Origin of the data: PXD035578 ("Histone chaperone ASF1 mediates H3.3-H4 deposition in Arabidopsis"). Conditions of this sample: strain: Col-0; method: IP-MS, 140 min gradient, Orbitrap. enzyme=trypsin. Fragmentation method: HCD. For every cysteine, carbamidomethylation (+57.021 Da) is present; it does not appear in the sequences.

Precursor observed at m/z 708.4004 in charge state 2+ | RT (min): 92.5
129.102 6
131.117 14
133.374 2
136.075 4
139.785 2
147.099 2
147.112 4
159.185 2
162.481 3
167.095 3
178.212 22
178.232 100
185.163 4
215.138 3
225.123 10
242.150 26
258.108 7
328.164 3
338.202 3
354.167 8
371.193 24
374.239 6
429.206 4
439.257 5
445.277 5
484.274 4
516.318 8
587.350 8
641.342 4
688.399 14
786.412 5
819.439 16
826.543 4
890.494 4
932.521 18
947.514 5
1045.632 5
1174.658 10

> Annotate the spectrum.
147.112: y1 +K, 374.239: y3 +NI, 445.277: y4 +A, 516.318: y5 +A, 587.350: y6 +A, 688.399: y7 +T, 819.439: y8 +M, 932.521: y9 +L, 1174.658: y11 +EI, 242.150: b2 +LQ, 371.193: b3 +E, 484.274: b4 +I, 129.102: y1-H2O, 225.123: b2-NH3, 354.167: b3-NH3, 258.108: internal-QE, 328.164: internal-AAAN

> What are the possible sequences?
* LQEILMTAAANIK, probability 99%

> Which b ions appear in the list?
b2, b3 and b4.

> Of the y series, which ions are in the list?
y1, y3, y4, y5, y6, y7, y8, y9 and y11.

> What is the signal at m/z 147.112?
Peak m/z 147.112 -> y1: the last residue (K), charge 1+.

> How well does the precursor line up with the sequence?
With a calculated m/z of 708.4000, the error comes to +0.6 ppm.